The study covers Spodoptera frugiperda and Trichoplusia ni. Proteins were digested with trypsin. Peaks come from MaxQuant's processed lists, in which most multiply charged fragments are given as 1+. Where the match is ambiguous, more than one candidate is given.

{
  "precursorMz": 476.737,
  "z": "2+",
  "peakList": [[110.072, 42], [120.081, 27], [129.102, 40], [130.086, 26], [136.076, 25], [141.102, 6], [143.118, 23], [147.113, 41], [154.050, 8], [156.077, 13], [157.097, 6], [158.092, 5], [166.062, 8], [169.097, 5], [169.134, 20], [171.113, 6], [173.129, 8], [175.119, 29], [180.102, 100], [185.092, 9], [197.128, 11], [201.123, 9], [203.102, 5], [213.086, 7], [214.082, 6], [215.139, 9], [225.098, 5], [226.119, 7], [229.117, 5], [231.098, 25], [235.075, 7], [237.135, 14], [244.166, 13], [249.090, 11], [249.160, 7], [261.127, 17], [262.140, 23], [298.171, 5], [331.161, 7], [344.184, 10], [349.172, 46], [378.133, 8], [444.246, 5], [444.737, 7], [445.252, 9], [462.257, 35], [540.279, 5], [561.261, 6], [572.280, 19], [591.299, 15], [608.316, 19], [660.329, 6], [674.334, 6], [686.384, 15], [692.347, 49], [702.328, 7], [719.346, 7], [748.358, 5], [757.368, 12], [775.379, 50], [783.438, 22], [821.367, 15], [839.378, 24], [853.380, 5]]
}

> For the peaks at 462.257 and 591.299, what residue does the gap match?
The residue matching the gap of 129.042 is glutamate (E), residue mass 129.043.

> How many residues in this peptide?
Its length is 8 residues.

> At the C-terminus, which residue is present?
K = lysine.

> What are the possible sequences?
IM[Oxidation]TELSDK (near certain, 99%)

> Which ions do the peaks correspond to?
129.10 -> y1-H2O, 130.09 -> y1-NH3, 147.11 -> y1, 197.13 -> b2-CH4SO, 261.13 -> b2, 262.14 -> y2, 331.16 -> y3-H2O, 344.18 -> TEL internal, 349.17 -> y3, 378.13 -> M[Oxidation]TE internal, 444.25 -> y4-H2O, 444.74 -> p-CH4SO^2+, 462.26 -> y4, 591.30 -> y5, 674.33 -> y6-H2O, 692.35 -> y6, 775.38 -> y7-CH4SO, 821.37 -> y7-H2O, 839.38 -> y7

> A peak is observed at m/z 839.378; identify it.
It is y7 at m/z 839.378: the last 7 residues (MTELSDK), charge 1+.

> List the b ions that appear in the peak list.
b2.

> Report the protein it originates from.
Nucleolar protein 9 (LOC118277547, A0A9R0ERY4, Spodoptera frugiperda), residues 598 to 605; it is shared, with other genes numbering 1.

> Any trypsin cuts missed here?
No, none.